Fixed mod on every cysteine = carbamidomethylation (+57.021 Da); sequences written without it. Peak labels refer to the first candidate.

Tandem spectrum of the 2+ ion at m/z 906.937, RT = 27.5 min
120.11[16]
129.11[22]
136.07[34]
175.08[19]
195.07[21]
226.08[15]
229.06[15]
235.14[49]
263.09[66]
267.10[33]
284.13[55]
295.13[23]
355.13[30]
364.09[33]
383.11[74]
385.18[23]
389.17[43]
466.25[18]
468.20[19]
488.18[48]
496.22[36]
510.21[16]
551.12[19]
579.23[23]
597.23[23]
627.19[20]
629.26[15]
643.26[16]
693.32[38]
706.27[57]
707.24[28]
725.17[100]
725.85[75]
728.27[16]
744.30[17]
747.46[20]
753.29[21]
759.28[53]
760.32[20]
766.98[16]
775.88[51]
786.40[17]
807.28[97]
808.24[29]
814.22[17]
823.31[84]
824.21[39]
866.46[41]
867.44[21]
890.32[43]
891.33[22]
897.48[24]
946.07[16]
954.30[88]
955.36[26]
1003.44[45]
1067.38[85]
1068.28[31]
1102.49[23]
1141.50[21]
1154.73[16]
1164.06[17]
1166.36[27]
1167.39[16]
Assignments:
y1: 175.08
y5: 597.23
y7: 823.31
y8: 954.30
y9: 1067.38
y10: 1166.36
y13^2: 725.17
y14^2: 775.88
b2: 263.09
b3: 364.09
y5-H2O: 579.23
b6-H2O: 629.26
b7-H2O: 728.27
a2: 235.14
imm. F: 120.11
imm. Y: 136.07
y7 M+1: 824.21
y8 M+1: 955.36
y9 M+1: 1068.28
y10 M+1: 1167.39
Likeliest peptide: VYTPGEVLMPEAGFM[Oxidation]R
Conf.: likely, 65%
Alternative assignments: VYTPGEVLM[Oxidation]PEAGFMR, unlikely, 35%
These differ only in where the modification sits.
Measured neutral mass: 1811.859 Da

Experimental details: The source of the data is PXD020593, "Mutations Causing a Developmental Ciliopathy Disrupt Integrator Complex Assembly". Organisms in this study: Drosophila melanogaster and Homo sapiens. Recorded for this sample: strain: S2. Cleaved with trypsin. Instrument for these spectra: Orbitrap Fusion. Expect fragment mass errors of up to 0.5 m/z.